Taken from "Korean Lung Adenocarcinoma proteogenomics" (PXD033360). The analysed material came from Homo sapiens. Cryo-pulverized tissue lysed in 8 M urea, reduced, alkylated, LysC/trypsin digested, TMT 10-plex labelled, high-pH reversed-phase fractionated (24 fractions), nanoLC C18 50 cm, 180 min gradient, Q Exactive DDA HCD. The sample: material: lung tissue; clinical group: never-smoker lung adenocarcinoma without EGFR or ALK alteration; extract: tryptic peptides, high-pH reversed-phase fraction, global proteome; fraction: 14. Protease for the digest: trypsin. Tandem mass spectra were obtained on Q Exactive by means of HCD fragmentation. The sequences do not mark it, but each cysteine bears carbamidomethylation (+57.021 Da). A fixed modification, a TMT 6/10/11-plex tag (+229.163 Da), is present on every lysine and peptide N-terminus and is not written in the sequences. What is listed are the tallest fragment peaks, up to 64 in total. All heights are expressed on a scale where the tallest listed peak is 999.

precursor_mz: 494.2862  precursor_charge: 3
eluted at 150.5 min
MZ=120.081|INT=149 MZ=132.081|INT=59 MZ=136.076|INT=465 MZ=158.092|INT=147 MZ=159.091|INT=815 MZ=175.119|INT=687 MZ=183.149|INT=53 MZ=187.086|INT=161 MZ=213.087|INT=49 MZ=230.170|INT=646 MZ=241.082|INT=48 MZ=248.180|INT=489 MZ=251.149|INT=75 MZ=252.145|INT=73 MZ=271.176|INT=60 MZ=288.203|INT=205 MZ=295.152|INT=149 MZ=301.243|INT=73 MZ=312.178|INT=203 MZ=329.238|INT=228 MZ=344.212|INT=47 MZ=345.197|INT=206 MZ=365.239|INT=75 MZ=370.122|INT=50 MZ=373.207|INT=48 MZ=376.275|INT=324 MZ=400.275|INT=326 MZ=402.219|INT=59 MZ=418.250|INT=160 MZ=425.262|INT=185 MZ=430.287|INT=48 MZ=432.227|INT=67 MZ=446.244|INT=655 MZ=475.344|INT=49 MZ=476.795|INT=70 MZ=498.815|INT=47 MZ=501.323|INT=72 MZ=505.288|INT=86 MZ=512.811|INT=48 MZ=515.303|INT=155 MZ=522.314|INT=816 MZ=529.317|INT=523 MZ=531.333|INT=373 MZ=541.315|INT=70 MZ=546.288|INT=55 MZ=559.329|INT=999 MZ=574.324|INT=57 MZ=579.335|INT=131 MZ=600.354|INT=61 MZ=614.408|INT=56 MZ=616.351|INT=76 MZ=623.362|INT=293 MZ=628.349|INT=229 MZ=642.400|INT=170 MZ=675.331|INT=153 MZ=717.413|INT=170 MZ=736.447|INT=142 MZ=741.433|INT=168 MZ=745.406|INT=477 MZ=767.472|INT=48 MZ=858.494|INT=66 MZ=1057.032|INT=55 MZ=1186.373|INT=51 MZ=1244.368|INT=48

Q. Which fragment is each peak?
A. 175.119 is y1, 312.178 is y2, 425.262 is y3, 522.314 is y4, 623.362 is y5, 736.447 is y6, 345.197 is b1, 446.244 is b2, 559.329 is b3, 745.406 is b4, 858.494 is b5, 158.092 is y1-NH3, 295.152 is y2-NH3, 505.288 is y4-NH3, 541.315 is b3-H2O, 418.250 is a2, 531.333 is a3, 717.413 is a4, 251.149 is internal-LH, 159.091 is Imm-W, 230.170 is tag ion

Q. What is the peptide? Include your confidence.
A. DTLWLTPLHR, very high

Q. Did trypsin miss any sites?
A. It has none.

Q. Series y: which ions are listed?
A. y1, y2, y3, y4, y5 and y6.

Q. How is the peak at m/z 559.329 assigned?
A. The peak at m/z 559.329 comes from b3, that is, the first 3 residues (DTL), charge 1+.